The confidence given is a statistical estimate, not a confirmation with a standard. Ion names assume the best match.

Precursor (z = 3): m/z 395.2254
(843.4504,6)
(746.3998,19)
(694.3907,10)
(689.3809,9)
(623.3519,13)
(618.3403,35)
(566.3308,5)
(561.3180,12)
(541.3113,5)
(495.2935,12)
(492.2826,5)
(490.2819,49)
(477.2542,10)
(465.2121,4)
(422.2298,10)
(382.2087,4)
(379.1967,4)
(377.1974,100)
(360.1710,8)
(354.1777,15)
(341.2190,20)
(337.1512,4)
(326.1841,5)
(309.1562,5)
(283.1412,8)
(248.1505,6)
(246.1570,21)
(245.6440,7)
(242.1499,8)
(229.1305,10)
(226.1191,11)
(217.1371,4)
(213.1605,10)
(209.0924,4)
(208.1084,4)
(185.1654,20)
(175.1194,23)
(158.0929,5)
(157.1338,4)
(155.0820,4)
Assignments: 175.1194 [y1], 246.1570 [y2], 377.1974 [y3], 490.2819 [y4], 245.6440 [y4²⁺], 561.3180 [y5], 618.3403 [y6], 689.3809 [y7], 746.3998 [y8], 843.4504 [y9], 422.2298 [y9²⁺], 213.1605 [b2], 341.2190 [b3], 495.2935 [b5], 566.3308 [b6], 623.3519 [b7], 694.3907 [b8], 158.0929 [y1-NH3], 229.1305 [y2-NH3], 360.1710 [y3-NH3], 185.1654 [a2], 155.0820 [int(PG)], 226.1191 [int(QP)], 242.1499 [int(LQ)], 283.1412 [int(QPG)], 354.1777 [int(QPGA)]
Sequence: VLQPGAGAIMAR [99%]
Molecular formula: C51H90N16O14S; Calculated monoisotopic mass: 1182.6543 Da; Intensity explained: 87%; Bond coverage: 10 of 11; Protein match: 3-ketoacyl-CoA thiolase, peroxisomal (ACAA1, P09110); Taxon: Homo sapiens; Precursor neutral mass: 1182.654 Da; Order not shown by the fragments: V1-L2

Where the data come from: Sample origin: Homo sapiens. The peptide ions were fragmented by HCD.